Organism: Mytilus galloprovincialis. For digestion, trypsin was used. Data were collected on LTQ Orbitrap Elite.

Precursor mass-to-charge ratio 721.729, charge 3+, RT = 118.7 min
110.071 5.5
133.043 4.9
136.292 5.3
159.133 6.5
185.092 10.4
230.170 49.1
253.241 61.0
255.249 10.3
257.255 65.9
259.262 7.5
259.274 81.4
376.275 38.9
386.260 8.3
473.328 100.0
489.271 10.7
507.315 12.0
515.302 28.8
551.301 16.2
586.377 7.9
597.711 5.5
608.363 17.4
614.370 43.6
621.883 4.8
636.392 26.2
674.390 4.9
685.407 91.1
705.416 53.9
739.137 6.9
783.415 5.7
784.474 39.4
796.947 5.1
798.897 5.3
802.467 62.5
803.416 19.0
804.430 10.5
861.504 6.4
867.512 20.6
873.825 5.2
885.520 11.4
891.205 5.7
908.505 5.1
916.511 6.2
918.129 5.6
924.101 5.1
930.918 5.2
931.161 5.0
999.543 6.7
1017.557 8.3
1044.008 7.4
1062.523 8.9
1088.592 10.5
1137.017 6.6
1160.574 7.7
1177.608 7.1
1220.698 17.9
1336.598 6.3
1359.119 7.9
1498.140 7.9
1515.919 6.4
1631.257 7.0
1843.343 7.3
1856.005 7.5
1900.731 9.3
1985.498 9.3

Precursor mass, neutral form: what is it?
Mass (neutral) 2162.165 Da, computed as (m/z − 1.00728) × 3.

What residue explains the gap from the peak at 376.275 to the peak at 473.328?
Difference 97.053, in line with proline (P) (residue mass 97.053).

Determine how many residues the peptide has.
17 residues in total.

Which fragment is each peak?
whole tag 230.170, y1+ 376.275, b2+ 386.260, y2+ 473.328, b3+ 515.302, a4+ 586.377, b4+ 614.370, y3+ 636.392, b5+ 685.407, b6+ 784.474, b7-H2O+ 867.512, b7+ 885.520, y6+ 908.505, y9-NH3+ 1160.574, y9+ 1177.608

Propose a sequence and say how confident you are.
(tmt)-GVEVAVTTPGDGTNYPK(tmt) (prob. 99%)

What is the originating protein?
peptidylprolyl isomerase (MGAL_10B090571, A0A8B6EBJ6), residues 2 to 18.

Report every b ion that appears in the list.
b2, b3, b4, b5, b6 and b7.

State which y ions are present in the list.
y1, y2, y3, y6 and y9.

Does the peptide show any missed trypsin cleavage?
The peptide contains none.